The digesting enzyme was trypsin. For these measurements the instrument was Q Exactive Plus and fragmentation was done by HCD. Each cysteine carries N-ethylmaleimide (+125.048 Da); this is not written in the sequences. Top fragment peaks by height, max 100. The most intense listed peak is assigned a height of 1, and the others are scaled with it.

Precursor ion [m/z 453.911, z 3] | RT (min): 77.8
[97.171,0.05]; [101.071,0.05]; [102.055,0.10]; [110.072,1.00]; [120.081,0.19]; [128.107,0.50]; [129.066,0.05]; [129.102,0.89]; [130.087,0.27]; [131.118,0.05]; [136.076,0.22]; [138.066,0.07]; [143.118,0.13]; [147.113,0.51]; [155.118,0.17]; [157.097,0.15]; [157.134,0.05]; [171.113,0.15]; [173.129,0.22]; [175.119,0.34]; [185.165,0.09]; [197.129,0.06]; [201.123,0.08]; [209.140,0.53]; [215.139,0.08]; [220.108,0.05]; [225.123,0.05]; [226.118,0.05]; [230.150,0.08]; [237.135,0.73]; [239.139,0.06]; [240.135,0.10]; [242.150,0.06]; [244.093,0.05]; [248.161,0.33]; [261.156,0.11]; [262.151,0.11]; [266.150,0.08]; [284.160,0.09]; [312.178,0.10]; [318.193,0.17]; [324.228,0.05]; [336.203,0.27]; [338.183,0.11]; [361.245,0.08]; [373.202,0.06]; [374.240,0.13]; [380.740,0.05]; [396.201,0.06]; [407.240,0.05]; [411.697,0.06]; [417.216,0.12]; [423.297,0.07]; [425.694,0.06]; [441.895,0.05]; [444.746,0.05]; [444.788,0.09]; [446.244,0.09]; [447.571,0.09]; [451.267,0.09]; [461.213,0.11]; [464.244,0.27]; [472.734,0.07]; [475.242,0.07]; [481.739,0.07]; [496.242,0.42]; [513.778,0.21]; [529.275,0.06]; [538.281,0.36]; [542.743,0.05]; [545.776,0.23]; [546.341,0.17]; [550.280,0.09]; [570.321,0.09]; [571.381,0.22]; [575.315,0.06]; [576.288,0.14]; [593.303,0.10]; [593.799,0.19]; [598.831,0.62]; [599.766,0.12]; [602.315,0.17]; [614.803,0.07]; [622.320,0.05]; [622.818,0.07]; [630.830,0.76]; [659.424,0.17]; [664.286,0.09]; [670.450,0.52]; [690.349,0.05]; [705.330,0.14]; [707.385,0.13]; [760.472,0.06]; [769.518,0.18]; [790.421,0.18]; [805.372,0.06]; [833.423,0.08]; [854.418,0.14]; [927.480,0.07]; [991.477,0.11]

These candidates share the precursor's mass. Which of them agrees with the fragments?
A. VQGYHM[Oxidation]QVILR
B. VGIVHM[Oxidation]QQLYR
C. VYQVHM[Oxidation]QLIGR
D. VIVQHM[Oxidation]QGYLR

B, that is, VGIVHM[Oxidation]QQLYR. Count the b and y ions that match: 4 for A, 12 for B, 3 for C and 4 for D.

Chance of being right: 99%
Annotation: Q immonium 101.071 | H immonium 110.072 | a2 129.102 | Y immonium 136.076 | b2 157.097 | y1 175.119 | y2 338.183 | GIVH internal 407.240 | y3 451.267 | y7-CH4SO++ 464.244 | y7++ 496.242 | y8-CH4SO++ 513.778 | y8++ 545.776 | y9-CH4SO++ 570.321 | b10++ 593.303 | y10-CH4SO++ 598.831 | y9++ 602.315 | y10-NH3++ 622.320 | y10-NH3++ iso1 622.818 | y10++ 630.830 | y5 707.385 | y6-CH4SO 790.421 | y6 854.418 | y7-CH4SO 927.480 | y7 991.477
Another precursor seems to contribute: HVVPLLTK (2+), giving y1 147.113 | b2 237.135 | y2 248.161 | b3 336.203 | y3 361.245 | b5 546.341 | y5 571.381 | b6 659.424 | y6 670.450 | b7 760.472 | y7 769.518